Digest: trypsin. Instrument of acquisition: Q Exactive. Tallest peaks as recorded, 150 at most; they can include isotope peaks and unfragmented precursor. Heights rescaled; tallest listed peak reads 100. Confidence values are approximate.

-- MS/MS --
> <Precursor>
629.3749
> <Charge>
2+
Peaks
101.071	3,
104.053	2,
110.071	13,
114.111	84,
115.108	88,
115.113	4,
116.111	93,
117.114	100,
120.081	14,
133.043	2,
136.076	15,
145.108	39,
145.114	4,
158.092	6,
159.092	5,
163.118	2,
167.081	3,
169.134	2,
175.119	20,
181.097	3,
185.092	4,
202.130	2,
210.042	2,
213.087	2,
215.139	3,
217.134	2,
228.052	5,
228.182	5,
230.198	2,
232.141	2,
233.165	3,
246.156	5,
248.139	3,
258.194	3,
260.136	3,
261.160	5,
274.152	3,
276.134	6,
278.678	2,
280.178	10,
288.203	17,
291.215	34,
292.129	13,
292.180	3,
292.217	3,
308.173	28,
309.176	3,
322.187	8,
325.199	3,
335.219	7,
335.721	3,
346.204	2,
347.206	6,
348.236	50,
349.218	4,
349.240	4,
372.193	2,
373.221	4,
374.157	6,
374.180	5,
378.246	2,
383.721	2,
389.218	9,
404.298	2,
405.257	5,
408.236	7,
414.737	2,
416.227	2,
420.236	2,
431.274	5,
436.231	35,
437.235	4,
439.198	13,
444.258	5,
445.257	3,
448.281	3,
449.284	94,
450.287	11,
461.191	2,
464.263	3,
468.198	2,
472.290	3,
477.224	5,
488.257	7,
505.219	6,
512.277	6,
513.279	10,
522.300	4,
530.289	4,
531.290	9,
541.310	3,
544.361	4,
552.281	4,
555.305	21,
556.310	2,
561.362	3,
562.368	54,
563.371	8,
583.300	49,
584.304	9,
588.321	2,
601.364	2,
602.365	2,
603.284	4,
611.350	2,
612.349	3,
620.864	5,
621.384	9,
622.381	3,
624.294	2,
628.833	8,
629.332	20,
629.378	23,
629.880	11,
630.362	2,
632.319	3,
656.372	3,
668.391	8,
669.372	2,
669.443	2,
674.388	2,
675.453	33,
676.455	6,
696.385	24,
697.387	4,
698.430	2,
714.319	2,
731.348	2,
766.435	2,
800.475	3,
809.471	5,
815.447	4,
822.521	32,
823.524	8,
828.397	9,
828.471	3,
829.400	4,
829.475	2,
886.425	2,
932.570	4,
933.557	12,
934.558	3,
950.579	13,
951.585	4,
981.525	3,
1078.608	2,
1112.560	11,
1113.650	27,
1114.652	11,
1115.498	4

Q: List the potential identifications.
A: [iTRAQ4plex]-YQFLITGK[iTRAQ4plex]
Confidence in the match: 0.99
Next best: none

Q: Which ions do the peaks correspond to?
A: 101.071 = immonium Q; 114.111 = reporter ion; 115.108 = reporter ion; 115.113 = reporter ion; 116.111 = reporter ion; 117.114 = reporter ion; 120.081 = immonium F; 136.076 = immonium Y; 145.108 = cleaved tag; 215.139 = int(IT); 233.165 = int(FL-CO); 248.139 = int(QF-CO); 261.160 = int(FL); 276.134 = int(QF); 280.178 = a1; 291.215 = y1; 292.217 = y1 iso1; 308.173 = b1; 309.176 = b1 iso1; 348.236 = y2; 349.240 = y2 iso1; 389.218 = int(QFL); 408.236 = a2; 431.274 = y3-H2O; 436.231 = b2; 437.235 = b2 iso1; 449.284 = y3; 450.287 = y3 iso1; 544.361 = y4-H2O; 555.305 = a3; 556.310 = a3 iso1; 562.368 = y4; 563.371 = y4 iso1; 583.300 = b3; 584.304 = b3 iso1; 620.864 = parent-NH3^2; 629.378 = parent^2; 629.880 = parent^2 iso1; 668.391 = a4; 675.453 = y5; 676.455 = y5 iso1; 696.385 = b4; 697.387 = b4 iso1; 809.471 = b5; 822.521 = y6; 823.524 = y6 iso1; 932.570 = y7-H2O; 933.557 = y7-NH3; 934.558 = y7-NH3 iso1; 950.579 = y7; 951.585 = y7 iso1

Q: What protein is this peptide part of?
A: Dynein axonemal heavy chain 7 (Dnah7b, L7N1Y0), residues 541 to 548; it is shared, with other genes numbering 2.

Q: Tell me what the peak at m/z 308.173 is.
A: The ion observed at m/z 308.173 is b1. It represents the first residue (Y), charge 1+.